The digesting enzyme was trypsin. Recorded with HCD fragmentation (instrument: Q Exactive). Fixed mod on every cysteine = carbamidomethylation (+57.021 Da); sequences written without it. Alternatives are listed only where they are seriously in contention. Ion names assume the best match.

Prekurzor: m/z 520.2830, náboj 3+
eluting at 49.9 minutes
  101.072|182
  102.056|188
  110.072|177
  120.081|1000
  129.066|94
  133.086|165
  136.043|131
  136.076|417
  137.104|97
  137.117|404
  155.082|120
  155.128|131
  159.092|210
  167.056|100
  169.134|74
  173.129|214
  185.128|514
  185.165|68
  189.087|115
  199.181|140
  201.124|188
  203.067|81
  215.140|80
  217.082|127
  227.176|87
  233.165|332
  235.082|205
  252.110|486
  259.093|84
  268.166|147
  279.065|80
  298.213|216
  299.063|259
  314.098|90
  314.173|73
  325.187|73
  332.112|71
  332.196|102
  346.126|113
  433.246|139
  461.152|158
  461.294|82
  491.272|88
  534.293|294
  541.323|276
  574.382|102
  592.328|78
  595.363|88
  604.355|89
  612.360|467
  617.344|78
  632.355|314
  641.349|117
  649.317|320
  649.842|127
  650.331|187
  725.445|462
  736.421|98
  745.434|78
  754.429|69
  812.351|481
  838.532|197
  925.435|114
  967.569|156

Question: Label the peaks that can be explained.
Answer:
mz,ion
102.056,imm. E
120.081,imm. F
136.076,imm. Y
185.128,y1
233.165,a2
298.213,int(ILA)
314.098,int(DSE-H2O)
332.112,int(DSE)
346.126,int(SEE)
461.152,int(DSEE)
541.323,y4
592.328,y10++
612.360,y5
649.842,y11++
725.445,y6
838.532,y7
967.569,y8

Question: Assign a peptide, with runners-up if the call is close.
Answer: IFDSEEILAGYK(+8.01)R(+10.01) (0.99)